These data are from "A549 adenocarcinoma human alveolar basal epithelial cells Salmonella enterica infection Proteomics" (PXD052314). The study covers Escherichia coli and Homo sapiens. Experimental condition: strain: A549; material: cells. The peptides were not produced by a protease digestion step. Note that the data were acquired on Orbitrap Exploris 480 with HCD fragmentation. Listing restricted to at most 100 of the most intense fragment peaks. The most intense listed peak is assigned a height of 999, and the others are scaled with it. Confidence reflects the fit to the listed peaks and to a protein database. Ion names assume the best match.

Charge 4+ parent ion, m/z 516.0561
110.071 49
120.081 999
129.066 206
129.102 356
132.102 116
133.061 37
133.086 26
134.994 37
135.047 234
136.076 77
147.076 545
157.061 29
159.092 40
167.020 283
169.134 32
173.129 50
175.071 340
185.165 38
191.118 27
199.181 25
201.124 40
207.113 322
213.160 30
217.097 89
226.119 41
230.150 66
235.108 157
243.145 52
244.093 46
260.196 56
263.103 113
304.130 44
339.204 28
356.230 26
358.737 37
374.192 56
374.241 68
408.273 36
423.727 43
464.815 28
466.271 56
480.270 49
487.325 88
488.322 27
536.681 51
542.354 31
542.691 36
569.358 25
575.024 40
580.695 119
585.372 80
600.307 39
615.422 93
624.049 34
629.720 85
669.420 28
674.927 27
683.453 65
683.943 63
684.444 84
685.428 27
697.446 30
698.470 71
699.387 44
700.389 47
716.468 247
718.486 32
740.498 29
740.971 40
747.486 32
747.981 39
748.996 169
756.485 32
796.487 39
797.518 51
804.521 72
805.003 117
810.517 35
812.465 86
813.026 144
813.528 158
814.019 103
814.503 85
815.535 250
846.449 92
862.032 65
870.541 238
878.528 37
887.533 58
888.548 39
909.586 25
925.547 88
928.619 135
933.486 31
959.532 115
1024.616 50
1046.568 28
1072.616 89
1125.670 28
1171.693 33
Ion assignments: {"y1": 132.10, "y2": 260.20, "y3": 374.24, "y4": 487.33, "y5": 615.42, "y6": 716.47, "y6^2+": 358.74, "y7": 815.54, "y7^2+": 408.27, "y8": 928.62, "y8^2+": 464.82, "y12^2+": 698.47, "y13^2+": 749.00, "y14^2+": 813.03, "y14^3+": 542.35, "y15^2+": 870.54, "y15^3+": 580.70, "y16^3+": 629.72, "b2": 175.07, "y3-H2O": 356.23, "y7-H2O": 797.52, "y14-NH3^2+": 804.52, "y15-NH3^2+": 862.03, "b2-H2O": 157.06, "b3-H2O": 304.13, "a2": 147.08, "internal-TV-CO": 173.13, "internal-VL-CO": 185.17, "internal-TV": 201.12, "internal-SF-CO": 207.11, "internal-VL": 213.16, "internal-SF-H2O": 217.10, "internal-TK": 230.15, "internal-SF": 235.11, "internal-NK": 243.15, "internal-DQ": 244.09, "internal-FD": 263.10, "F immonium": 120.08, "y14^3+ M+1": 542.69, "y14^2+ M+1": 813.53}
Top candidate: SSFDQTVRVLIVTKLNKI
Confidence: 99%
Other possibilities: -
PTMs: none
Monoisotopic mass: 2060.1994 Da
Intensity explained: 59%
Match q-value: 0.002
Taxon: Homo sapiens
Order not shown by the fragments: V7-L10